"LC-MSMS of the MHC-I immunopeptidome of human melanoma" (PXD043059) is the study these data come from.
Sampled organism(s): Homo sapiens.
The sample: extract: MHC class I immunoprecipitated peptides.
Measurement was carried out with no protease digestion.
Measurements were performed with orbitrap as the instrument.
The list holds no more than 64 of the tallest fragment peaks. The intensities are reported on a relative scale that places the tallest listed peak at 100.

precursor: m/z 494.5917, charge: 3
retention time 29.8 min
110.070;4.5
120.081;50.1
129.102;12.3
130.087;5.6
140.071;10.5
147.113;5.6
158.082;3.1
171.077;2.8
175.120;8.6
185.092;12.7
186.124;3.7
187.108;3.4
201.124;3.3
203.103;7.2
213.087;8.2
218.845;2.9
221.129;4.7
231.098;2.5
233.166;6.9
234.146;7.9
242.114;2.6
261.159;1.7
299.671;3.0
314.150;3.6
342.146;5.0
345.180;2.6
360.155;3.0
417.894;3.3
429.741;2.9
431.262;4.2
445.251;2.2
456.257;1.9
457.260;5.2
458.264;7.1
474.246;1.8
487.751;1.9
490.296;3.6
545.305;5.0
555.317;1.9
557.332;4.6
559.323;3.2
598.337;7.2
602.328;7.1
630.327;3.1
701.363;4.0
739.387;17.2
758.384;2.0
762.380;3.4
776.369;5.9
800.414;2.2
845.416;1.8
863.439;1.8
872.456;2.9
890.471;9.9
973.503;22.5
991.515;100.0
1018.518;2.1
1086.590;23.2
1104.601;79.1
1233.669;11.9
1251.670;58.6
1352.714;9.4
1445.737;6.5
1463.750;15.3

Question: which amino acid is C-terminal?
K = lysine.

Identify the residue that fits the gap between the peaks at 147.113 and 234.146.
The two peaks differ by 87.033; this matches serine (S), residue mass 87.032.

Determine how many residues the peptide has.
Peptide length = 12 residues.

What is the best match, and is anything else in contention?
- ETFLTERDKQSK: very strong

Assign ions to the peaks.
991.515 = y8, 1104.601 = y9, 1251.670 = y10, 120.081 = imm F, 1086.590 = y9-H2O, 973.503 = y8-H2O, 129.102 = y1-H2O, 1233.669 = y10-H2O, 890.471 = y7, 1352.714 = y11, 213.087 = b2-H2O, 234.146 = y2, 203.103 = a2, 233.166 = internal-FL-CO, 130.087 = y1-NH3, 147.113 = y1, 490.296 = y4, 417.894 = y10 3+, 360.155 = b3-H2O, 872.456 = y7-H2O, 345.180 = y3-NH3, 231.098 = b2, 487.751 = y8-NH3 2+, 261.159 = internal-FL